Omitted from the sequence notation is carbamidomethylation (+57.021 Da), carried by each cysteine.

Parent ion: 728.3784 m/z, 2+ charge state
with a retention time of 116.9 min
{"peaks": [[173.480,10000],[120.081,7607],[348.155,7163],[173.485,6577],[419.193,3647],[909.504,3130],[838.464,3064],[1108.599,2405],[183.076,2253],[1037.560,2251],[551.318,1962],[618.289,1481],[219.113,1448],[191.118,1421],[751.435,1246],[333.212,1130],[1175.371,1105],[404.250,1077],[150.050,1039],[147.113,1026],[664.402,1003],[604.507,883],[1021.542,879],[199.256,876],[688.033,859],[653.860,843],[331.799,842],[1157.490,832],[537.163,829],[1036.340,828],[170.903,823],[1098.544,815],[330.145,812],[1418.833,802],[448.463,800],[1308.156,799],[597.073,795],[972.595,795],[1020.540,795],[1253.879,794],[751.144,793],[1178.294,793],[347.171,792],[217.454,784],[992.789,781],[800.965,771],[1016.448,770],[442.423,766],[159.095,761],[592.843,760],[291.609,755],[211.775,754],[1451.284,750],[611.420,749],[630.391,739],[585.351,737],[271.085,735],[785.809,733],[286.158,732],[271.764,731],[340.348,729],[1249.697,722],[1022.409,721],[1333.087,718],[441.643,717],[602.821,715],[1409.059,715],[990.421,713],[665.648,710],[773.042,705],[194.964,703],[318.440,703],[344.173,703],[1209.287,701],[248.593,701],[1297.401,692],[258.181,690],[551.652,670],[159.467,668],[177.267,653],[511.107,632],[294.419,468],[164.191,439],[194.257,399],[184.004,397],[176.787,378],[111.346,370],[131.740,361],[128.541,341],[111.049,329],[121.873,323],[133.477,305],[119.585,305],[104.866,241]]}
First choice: [+42.0106]-SAFAQASSLFASVK
Estimated confidence: 99%
Competing matches: none found
Mass error: +1.2 ppm | Intensity explained: 39% | Bonds covered: 10 of 13 | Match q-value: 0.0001 | Species: Chlamydomonas reinhardtii | Precursor neutral mass: 1454.742 Da | Residues whose order the peaks leave open: S1-F3, S12-V13
Annotation:
147.113	y1+
333.212	y3+
404.250	y4+
551.318	y5+
664.402	y6+
751.435	y7+
838.464	y8+
909.504	y9+
1037.560	y10+
1108.599	y11+
348.155	b3+
419.193	b4+
618.289	b6+
1020.540	y10-NH3+
183.076	b2-H2O+
330.145	b3-H2O+
347.171	int FAQ
120.081	imm(F)
1021.542	y10-NH3+ iso1

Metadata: Sample origin: Chlamydomonas reinhardtii. Recorded for this sample: material: soluble secretome of mating gametes; extract: SDS-PAGE gel slice, tryptic digest. The protease used was trypsin. The measurements used Orbitrap Fusion as the mass spectrometer and HCD for fragmentation.